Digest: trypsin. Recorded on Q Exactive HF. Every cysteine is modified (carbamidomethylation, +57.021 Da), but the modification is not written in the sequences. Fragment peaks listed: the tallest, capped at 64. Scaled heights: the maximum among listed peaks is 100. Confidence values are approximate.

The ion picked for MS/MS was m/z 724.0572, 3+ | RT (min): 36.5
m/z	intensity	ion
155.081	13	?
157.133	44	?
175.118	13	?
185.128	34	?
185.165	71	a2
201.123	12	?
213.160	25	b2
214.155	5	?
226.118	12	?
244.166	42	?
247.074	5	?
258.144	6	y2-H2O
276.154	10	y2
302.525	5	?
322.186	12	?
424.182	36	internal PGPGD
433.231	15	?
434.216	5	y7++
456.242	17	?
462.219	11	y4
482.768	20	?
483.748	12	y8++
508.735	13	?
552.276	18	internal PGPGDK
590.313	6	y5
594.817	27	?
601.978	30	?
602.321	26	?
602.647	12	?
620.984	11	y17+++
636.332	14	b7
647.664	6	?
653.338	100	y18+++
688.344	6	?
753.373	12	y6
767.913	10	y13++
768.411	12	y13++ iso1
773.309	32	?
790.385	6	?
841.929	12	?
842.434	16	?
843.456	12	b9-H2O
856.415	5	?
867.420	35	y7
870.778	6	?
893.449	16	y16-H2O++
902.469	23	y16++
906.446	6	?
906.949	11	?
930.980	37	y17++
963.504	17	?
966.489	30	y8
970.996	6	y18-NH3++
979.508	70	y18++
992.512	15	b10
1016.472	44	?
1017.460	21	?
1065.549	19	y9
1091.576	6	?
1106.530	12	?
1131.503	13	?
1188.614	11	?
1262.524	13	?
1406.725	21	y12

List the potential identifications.
VIPGPGDKPMIVVNYKGEEK (confidence 99%)